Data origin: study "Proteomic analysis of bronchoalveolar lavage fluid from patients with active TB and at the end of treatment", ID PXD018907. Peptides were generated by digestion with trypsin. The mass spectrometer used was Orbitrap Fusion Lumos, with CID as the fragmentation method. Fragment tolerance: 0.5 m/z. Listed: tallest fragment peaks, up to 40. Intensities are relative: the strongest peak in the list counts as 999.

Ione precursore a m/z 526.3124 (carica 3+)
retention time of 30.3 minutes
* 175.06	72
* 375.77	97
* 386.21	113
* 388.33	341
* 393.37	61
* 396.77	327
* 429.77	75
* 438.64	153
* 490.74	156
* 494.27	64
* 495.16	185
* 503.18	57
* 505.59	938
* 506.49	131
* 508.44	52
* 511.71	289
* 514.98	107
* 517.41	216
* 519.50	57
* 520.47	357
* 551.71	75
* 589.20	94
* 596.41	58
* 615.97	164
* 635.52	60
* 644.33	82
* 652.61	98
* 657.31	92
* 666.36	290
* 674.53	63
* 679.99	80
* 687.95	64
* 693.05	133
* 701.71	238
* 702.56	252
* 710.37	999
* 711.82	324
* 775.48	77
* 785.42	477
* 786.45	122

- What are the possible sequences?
  (tmt)-GVHLRPVNQTAR (99%)

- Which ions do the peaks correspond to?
  y1 (175.06) | b2 (386.21) | y7++ (393.37) | b5++ (396.77) | b7++ or a3 (495.16) | parent-H2O+++ (520.47) | b8++ (551.71) | y5 (589.20) | y10++ (596.41) | b9++ (615.97) | b10-H2O++ (657.31) | b10++ (666.36) | b11-H2O++ (693.05) | b11++ (701.71) | b5-NH3 (775.48) | y7 (785.42) | y7 M+1 (786.45)

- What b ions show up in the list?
  b2, b5, b8, b9, b10 and b11.

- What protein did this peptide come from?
  Shootin-1 (SHTN1, A0MZ66), residues 420 to 431.

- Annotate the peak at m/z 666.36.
  m/z 666.36 is labelled b10++, which refers to the first 10 residues (GVHLRPVNQT), charge 2+.